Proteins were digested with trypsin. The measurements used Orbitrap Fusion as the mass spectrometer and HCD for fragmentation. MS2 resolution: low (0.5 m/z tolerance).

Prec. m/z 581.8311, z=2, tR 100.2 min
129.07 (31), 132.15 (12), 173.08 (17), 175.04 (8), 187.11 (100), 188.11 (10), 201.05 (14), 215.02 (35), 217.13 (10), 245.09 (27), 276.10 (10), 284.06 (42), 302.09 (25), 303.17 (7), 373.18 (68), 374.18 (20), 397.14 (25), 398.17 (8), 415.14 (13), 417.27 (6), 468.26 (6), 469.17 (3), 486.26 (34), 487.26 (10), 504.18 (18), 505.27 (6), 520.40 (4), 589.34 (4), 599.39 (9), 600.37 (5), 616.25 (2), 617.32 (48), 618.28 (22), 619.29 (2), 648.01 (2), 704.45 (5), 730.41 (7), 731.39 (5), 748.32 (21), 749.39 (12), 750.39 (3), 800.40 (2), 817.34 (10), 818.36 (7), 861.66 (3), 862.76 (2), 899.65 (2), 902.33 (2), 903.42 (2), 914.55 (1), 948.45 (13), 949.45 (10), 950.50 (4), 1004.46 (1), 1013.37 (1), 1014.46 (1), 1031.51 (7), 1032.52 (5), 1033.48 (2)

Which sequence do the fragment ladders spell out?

The uncharged mass of the precursor at m/z 581.8311 (2+) is 1161.648 Da.

y series, read from the C-terminus, beginning at water plus a proton (19.018):
y1 132.15: +113.13 = L/I
y2 245.09: +112.94 = L/I
y3 373.18: +128.09 = K/Q
y4 520.40: +147.22 = F
y5 617.32: +96.92 = P
y6 748.32: +131.00 = M
y8 948.45: +200.13 = a gap (could be A + E, or C + P, or L/I + S, or T + V, in either order)
Mass difference, last y ion to MH+: 214.20 = a gap (could be D + V, or L/I + T, in either order)

b ladder (N-terminus first), start = proton (1.007):
b2 215.02: +214.01 = a gap (could be D + V, or L/I + T, in either order)
b3 302.09: +87.07 = S
b4 415.14: +113.05 = L/I
b(n) 1031.51: +616.37 = a gap of unknown composition
Difference between MH+ less water and the last b ion: 113.13 = L/I

These steps get as far as [gap 214.01]SLMPF(K/Q)LL, leaving the gaps open. Each L may be isoleucine.

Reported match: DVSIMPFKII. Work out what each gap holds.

DV accounts for the 214.01 gap (calc. 214.095).
Peptide mass: 1161.647 Da (calculated).

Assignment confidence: 0.99
Ions assigned: y1 132.15 | a2 187.11 | b2 215.02 | y2 245.09 | b3-18 284.06 | b3 302.09 | y3 373.18 | y3 iso1 374.18 | b4-18 397.14 | b4-18 iso1 398.17 | b4 415.14 | y4 520.40 | y5 617.32 | y5 iso1 618.28 | y6-18 730.41 | y6 748.32 | y6 iso1 749.39 | y8 948.45 | b9 1031.51 | b9 iso1 1032.52